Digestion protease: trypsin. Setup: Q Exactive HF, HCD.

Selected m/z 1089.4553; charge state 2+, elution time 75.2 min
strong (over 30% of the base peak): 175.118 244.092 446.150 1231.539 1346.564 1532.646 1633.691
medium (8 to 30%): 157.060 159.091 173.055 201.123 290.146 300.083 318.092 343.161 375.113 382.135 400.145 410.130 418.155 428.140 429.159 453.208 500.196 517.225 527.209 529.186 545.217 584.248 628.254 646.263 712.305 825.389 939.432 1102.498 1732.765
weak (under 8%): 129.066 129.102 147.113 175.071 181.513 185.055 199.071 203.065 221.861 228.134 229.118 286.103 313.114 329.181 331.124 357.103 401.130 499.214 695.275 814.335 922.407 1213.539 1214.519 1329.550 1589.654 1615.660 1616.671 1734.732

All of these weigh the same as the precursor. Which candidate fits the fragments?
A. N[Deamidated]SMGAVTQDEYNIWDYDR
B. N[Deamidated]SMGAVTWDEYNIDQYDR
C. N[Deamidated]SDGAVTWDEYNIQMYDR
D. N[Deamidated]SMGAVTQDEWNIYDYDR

N[Deamidated]SDGAVTWDEYNIQMYDR, choice C.

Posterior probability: 99%
Fragment matches:
175.118  y1
290.146  y2
453.208  y3
584.248  y4
712.305  y5
825.389  y6
939.432  y7
1102.498  y8
1231.539  y9
1346.564  y10
1532.646  y11
1633.691  y12
1732.765  y13
203.065  b2
318.092  b3
375.113  b4
446.150  b5
545.217  b6
646.263  b7
695.275  y5-NH3
922.407  y7-NH3
1214.519  y9-NH3
1329.550  y10-NH3
1616.671  y12-NH3
185.055  b2-H2O
300.083  b3-H2O
357.103  b4-H2O
428.140  b5-H2O
527.209  b6-H2O
628.254  b7-H2O
814.335  b8-H2O
175.071  a2
418.155  a5
517.225  a6
129.066  int GA
173.055  int DG
201.123  int VT
228.134  int NI
244.092  int DGA
329.181  int GAVT
331.124  int SDGA
343.161  int DGAV
159.091  Imm-W